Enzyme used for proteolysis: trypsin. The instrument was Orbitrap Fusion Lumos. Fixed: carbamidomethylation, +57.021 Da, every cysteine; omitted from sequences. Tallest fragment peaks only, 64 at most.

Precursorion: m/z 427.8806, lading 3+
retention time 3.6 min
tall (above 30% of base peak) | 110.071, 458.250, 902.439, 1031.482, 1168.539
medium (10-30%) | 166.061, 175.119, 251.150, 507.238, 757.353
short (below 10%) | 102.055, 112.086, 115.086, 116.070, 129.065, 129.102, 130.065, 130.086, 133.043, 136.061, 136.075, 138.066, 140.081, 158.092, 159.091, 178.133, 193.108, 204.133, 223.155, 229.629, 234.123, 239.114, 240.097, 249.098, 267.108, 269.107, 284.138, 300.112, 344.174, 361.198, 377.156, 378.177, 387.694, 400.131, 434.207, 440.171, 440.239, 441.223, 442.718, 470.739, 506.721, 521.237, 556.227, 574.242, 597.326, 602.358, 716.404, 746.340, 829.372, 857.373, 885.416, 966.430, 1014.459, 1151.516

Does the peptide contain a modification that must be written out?
No, none to report.

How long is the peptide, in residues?
Residue count: 9.

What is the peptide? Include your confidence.
1) LHEQCRPWR [secure, 99%]

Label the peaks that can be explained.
{"y(7)": 1031.482, "immonium H": 110.071, "y(6)": 902.439, "y(8)": 1168.539, "y(3)": 458.250, "y(1)": 175.119, "b(2)": 251.150, "y(7)-H2O++": 507.238, "y(5)-NH3": 757.353, "int HE": 267.108, "y(8)-NH3": 1151.516, "y(7)-NH3": 1014.459, "a(2)": 223.155, "int HE-CO": 239.114, "y(6)-NH3": 885.416, "immonium R-NH3": 112.086, "y(2)": 361.198, "y(5)++": 387.694, "y(1)-NH3": 158.092, "immonium E": 102.055, "y(3)-NH3": 441.223, "y(3)++": 229.629, "immonium C(cam)": 133.043, "int HE-H2O": 249.098, "int EQCR": 574.242, "int PW": 284.138, "y(4)-NH3": 597.326, "y(3)-H2O": 440.239, "immonium W": 159.091, "y(2)-NH3": 344.174}

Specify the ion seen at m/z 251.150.
For m/z 251.150, the assignment is b(2): the first 2 residues (LH), charge 1+.